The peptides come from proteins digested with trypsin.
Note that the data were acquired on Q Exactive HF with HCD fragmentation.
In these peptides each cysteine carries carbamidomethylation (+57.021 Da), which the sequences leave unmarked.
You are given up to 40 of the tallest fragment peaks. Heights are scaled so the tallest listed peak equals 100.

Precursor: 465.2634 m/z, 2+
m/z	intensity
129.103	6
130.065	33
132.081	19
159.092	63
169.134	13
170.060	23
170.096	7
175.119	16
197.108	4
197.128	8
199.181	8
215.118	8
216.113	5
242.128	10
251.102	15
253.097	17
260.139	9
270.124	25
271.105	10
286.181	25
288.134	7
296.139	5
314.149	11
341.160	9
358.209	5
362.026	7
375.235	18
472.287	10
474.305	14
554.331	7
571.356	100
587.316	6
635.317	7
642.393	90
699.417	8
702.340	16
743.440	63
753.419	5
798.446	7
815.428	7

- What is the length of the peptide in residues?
  The peptide has 8 residues.

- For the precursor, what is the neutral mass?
  928.512 Da = 2 × (m/z − 1.00728).

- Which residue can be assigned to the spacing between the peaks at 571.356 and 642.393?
  Peak-to-peak difference 71.037; matches alanine (A), residue mass 71.037.

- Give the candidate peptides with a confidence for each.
  WTAPVTVR - near certain

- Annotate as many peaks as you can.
  159.092	imm(W)
169.134	int. PV-CO
175.119	y1
197.128	int. PV
260.139	a2
270.124	b2-H2O
286.181	y5++
288.134	b2
341.160	b3-H2O
358.209	y3-NH3
375.235	y3
474.305	y4
554.331	y5-NH3
571.356	y5
642.393	y6
743.440	y7

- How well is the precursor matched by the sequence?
  Calculated m/z: 465.2638; error: -0.9 ppm.

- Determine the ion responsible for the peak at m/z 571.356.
  m/z 571.356 is identified as y5, representing the last 5 residues (PVTVR), charge 1+.

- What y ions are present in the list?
  y1, y3, y4, y5, y6 and y7.

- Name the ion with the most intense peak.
  The ion y5 accounts for m/z 571.356: the last 5 residues (PVTVR), charge 1+.